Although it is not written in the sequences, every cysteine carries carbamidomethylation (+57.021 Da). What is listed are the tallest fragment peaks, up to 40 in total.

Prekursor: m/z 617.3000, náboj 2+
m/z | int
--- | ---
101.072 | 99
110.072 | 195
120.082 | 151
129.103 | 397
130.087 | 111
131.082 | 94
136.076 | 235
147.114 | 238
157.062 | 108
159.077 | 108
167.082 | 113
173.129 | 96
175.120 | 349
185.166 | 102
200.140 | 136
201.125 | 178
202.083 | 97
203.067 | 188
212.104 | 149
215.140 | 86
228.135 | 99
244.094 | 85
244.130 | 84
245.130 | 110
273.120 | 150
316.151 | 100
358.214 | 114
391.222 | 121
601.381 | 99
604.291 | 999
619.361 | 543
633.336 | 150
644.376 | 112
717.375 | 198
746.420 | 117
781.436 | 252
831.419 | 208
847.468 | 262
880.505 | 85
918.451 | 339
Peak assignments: 175.120 -> y1 +R, 604.291 -> y5, 717.375 -> y6 +L, 831.419 -> y7 +N, 918.451 -> y8 +S, 203.067 -> b2 +SD, 316.151 -> b3 +L
Candidate peptides:
  SDLSNLPNMSR | almost certain
Mods: none
Molecular formula: C49H84N16O19S
Calculated mass: 1232.5819 Da
Precursor error: +2.8 ppm
Bond coverage: 6 of 10
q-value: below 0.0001

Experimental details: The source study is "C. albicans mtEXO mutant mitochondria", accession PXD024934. Organism of origin: Candida albicans. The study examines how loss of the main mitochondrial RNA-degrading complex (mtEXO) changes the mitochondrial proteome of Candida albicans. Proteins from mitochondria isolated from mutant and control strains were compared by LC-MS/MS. The sample: material: isolated mitochondria; extract: FASP trypsin digest. Digestion of the proteins employed trypsin. MS/MS on LTQ Orbitrap Elite, fragmentation by HCD.